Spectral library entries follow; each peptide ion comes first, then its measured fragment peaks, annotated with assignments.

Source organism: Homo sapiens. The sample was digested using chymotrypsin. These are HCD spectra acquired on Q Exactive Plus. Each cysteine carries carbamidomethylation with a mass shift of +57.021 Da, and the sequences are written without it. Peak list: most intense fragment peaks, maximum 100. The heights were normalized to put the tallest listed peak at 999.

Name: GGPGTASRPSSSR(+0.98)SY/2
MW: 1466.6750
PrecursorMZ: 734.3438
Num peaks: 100
101.071 90
102.055 111
110.072 197
113.071 104
115.087 208
129.102 608
136.076 242 immonium Y
155.082 159 internal GP
156.077 151
165.055 85
172.109 82
178.053 589
182.081 631 y1
210.025 963
212.103 126 b3
223.107 87
238.119 145 internal PGT-H2O
241.131 88
256.128 104 internal PGT
269.113 999 y2
352.162 358 b5-H2O
370.173 173 b5
403.197 128
409.172 133 y3-NH3
423.199 410 b6-H2O
464.726 92
473.235 142
484.732 176
512.760 234
521.765 313
525.750 130
534.754 100
541.291 195
541.628 115
560.776 137
569.268 146
569.778 252
573.769 83
578.269 176
578.785 176
582.773 110
586.245 84
591.780 90 b13-NH3++
592.289 148
600.288 114 b13++
608.276 107
617.283 190
622.299 146
625.791 86
626.289 108
626.791 133
635.295 181 b14-NH3++
644.310 96
650.798 87
655.816 82
659.806 264
668.314 100 y13-H2O++
668.810 414 y13-NH3++
677.323 129 y13++
677.821 140 y13++ M+1
679.664 143
684.339 644 b8
691.340 85
697.324 93 y14-NH3++
707.823 94
712.841 107
716.267 107
716.377 115
716.826 245
725.355 179
725.833 134 precursor-NH3++
728.351 186
728.690 120
767.315 89 y7-NH3
784.338 136 y7
787.400 160
850.409 83 b10-H2O
858.341 92
868.405 117
928.447 98
955.458 162 b11
964.457 95
984.462 84
993.445 92
1010.449 242 y9-NH3
1014.485 134
1024.489 93 b12-H2O
1027.469 269 y9
1042.486 217 b12
1055.507 113
1059.507 125
1081.493 281 y10-NH3
1098.513 308 y10
1118.479 95
1156.553 230
1182.535 299 b13-NH3
1199.576 403 b13
1200.564 170
1232.594 132
1239.541 190 y12-NH3
Estimated confidence: 0.90

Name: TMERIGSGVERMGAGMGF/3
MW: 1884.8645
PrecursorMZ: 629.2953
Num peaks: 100
101.071 25 internal GA-CO
102.055 28 immonium E
103.055 31
104.053 149 immonium M
110.071 21
113.071 23
120.081 758 immonium F
129.066 14 internal GA
129.102 106 internal GV-CO
131.049 15
132.102 41
136.076 75
147.076 21
149.060 14
157.097 110 internal GV
157.133 16
159.092 18
161.074 22 internal MG-CO
166.086 847 y1
173.128 25
177.102 328
177.117 18
178.053 21
182.081 36
187.144 15
189.068 42 internal MG
201.123 16
203.138 22
205.099 109 a2
210.025 73
215.139 17
223.107 679 y2
229.155 19
233.095 36 b2
233.165 14
248.103 14
253.118 14
269.126 20
354.147 28 y3
376.132 17
393.157 16 y4-H2O
452.239 15
518.236 27 b4
549.279 15
568.267 37
586.302 17
600.295 18 b11-NH3++
601.385 14
608.804 58 b11++
615.333 17
623.290 145 precursor-H2O+++
637.826 22
650.820 14
660.326 28
674.329 21 b12++
688.835 15
702.336 20
702.838 64 b13++
716.337 20
724.356 127
726.877 18
729.836 15 b14-NH3++
735.874 24
738.354 103 b14++
744.852 52
746.875 55
747.366 34
752.870 81
757.859 26 b15-H2O++
758.354 37 b7-NH3
766.379 16
766.867 770 b15++
775.375 15 b7
775.902 15
776.403 28
784.904 15
785.420 60
794.383 34
796.385 44
796.868 21
809.378 28
810.374 34
818.390 999 y16-H2O++
823.379 26 b16-H2O++
824.386 26
826.372 20 y8
827.390 144 y16++
832.225 23
832.387 648 b8
838.893 58
839.406 42
841.961 41
846.900 241
851.887 34 b17-H2O++
860.898 644 b17++
892.907 23 y17++
931.458 23 b9
955.407 67 y9
1054.481 14 y10
1060.493 33 b10
Estimated confidence: 0.99

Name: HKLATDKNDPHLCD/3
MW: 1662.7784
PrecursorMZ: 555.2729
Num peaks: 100
101.071 42
110.072 999 immonium H
115.087 33
120.081 45
129.102 648
131.118 30
133.043 69 immonium C(cam)
133.060 52
138.066 47
145.097 244 internal AT-CO
155.092 50
166.061 45
173.092 116 internal AT
185.056 41
185.128 37 internal LA
207.124 37 internal PH-CO
210.025 31
226.119 51
235.119 373 internal PH
244.128 37 internal DK
248.150 130 b2-H2O
251.150 54 internal HL
252.146 36
266.161 262 b2
274.122 120 internal LC
275.081 43
276.064 140 y2-H2O
293.091 229
333.682 32 b6++
348.203 91 internal PHL
358.172 34 internal DKN
361.234 77 b3-H2O
379.245 65 b3
388.725 51 b7-H2O++
389.148 52 y3-H2O
397.730 134 b7++
406.175 72
410.550 76
419.882 116
445.746 48 b8-H2O++
446.240 49 b8-NH3++
448.245 43
450.282 38 b4
454.751 67 b8++
457.578 53
480.238 42
481.250 26
494.745 26
499.226 30
501.588 47
503.256 61 b9-H2O++
503.753 109 b9-NH3++
508.234 59 internal PHLC
510.921 43
512.264 568 b9++
517.230 37
526.203 26 y4-H2O
529.300 29
533.323 29 b5-H2O
538.282 29
543.235 87
543.588 47
548.929 54
549.263 173 precursor-H2O+++
551.332 33 b5
558.285 63
560.791 41 b10++
574.248 36
577.267 25
586.763 41
615.324 54
620.810 30 b11-NH3++
621.315 32 b11-NH3++ M+1
622.272 36
623.260 179 y5-H2O
629.323 106 b11++
631.292 27
640.287 577
645.283 47
648.346 38 b6-H2O
666.357 106 b6
671.866 43
685.861 72 b12++
690.814 33 y12-H2O++
699.325 48
702.293 42
736.817 27
737.307 29
745.820 71
755.314 26
758.367 132
763.374 42
794.449 27 b7
852.319 28
869.344 58
886.461 74
992.473 47
1023.520 35 b9
1105.551 29
1172.516 27
Estimated confidence: 0.90

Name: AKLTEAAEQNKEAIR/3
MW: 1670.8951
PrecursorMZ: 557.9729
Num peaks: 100
101.071 19 immonium Q
102.055 31 immonium E
110.071 31
120.081 11
129.066 14
129.102 999
136.076 14
143.081 11 internal AA
155.118 28
156.077 13
175.119 94 y1
178.053 75
179.048 10
182.082 14
183.113 38 b2-NH3
186.124 26
187.144 33 internal LT-CO
197.129 35 internal LT-H2O
197.165 25
200.139 218 b2
201.087 33 internal EA
203.102 35 internal TE-CO
210.025 73
211.009 23
215.139 40 internal LT
224.176 12
225.098 10
226.120 15
231.097 57 internal TE
240.135 12
241.155 13
252.171 12
253.093 32
270.181 73
288.205 16 y2
295.212 67 b3-H2O
302.134 53 internal TEA
313.223 81 b3
326.170 36 internal LTE-H2O
344.184 14 internal LTE
359.239 76 y3
365.718 14 y6++
371.231 35
373.171 28 internal TEAA
412.230 12
414.274 15 b4
415.222 18 internal LTEA
418.241 31
420.742 18 y7-H2O++
421.232 28 y7-NH3++
429.747 18 y7++
468.248 13
484.205 14
485.256 24 y8-H2O++
488.282 105 y4
494.263 38 y8++
508.260 13
514.219 15
522.262 17
522.619 13
528.292 21
528.617 35
529.783 67 y9++
534.294 90 y14+++
543.316 15 b5
543.784 25
546.294 12
549.299 11
551.971 28 precursor-H2O+++
552.297 41 precursor-NH3+++
565.301 190 y10++
566.312 16
610.325 14
614.360 14
616.378 47 y5
620.817 49 y11-H2O++
629.822 156 y11++
665.330 11
671.341 25 y12-H2O++
671.836 37 y12-NH3++
680.346 418 y12++
685.359 22
685.850 17
727.885 56 y13-H2O++
728.382 70 y13-NH3++
729.852 53
730.430 86
736.888 478 y13++
784.391 12
814.439 12
828.442 14
841.452 22 y7-NH3
858.479 79 y7
862.379 13
970.505 16 y8-NH3
987.517 90 y8
1041.546 13
1058.558 80 y9
1129.594 59 y10
1258.640 26 y11
Estimated confidence: 0.99